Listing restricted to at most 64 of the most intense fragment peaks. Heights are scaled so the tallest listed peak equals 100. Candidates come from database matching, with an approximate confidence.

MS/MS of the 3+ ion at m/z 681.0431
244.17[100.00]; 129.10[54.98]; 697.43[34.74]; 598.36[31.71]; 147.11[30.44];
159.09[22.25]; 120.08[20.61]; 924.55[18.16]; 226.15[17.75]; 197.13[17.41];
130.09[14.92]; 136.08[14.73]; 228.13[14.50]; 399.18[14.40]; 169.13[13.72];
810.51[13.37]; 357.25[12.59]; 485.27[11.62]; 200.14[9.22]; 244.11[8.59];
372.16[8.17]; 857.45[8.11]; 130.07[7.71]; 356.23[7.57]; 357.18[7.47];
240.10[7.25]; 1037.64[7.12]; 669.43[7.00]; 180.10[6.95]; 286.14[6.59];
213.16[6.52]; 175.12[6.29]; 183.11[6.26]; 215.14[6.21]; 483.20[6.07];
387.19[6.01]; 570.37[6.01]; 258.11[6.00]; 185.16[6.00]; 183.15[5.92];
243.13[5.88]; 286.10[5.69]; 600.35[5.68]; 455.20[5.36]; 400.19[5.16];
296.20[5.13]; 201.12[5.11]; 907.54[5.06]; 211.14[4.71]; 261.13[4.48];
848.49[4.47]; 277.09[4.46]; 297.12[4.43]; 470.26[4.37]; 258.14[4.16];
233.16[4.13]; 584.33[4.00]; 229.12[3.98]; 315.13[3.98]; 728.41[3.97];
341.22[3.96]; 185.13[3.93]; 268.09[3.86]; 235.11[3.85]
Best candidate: KAGVEIVLNLM[Oxidation]EQGWIPK, 99%
Calculated mass: 2040.1078 Da | Precursor mass error: -0.2 ppm | Source protein: Oligopeptide/dipeptide ABC transporter, periplasmic peptide-binding protein, putative (TDE_0985, Q73P15) | Protein positions: 475-492 | Species: Treponema denticola | Measured neutral mass: 2040.107 Da | Stretches of unproven order: K1-A2, G3-V4, G14-W15
Labelled peaks:
120.08 b3-18(2+)
129.10 y1-18
130.09 y1-17
147.11 y1
159.09 W immonium
183.11 b2-17
183.15 internal-IP-28
185.16 internal-IV-28
200.14 b2
201.12 internal-VE-28
211.14 internal-IP
213.16 internal-IV
215.14 internal-EI-28
226.15 y2-18
228.13 internal-LN
229.12 internal-VE
240.10 internal-EQ-18
243.13 internal-EI
244.17 y2
258.11 internal-EQ
261.13 internal-LM[Oxidation]
277.09 internal-M[Oxidation]E
286.14 internal-GVE
341.22 internal-LNL
356.23 b4
357.18 internal-AGVE
357.25 y3
372.16 internal-QGW
485.27 b5
570.37 a6
584.33 b11-17(2+)
598.36 b6
600.35 y5
669.43 a7
697.43 b7
728.41 y6
810.51 b8
857.45 y7
907.54 b9-17
924.55 b9
1037.64 b10

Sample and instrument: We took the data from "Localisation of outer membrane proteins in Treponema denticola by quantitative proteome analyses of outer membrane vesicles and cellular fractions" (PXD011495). The material is from Treponema denticola ATCC 35405. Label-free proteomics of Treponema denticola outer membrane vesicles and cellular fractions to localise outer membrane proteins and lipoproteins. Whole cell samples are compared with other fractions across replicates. Recorded for this sample: strain: ATCC 35405. The protease used was trypsin. The instrument in this experiment was Q Exactive.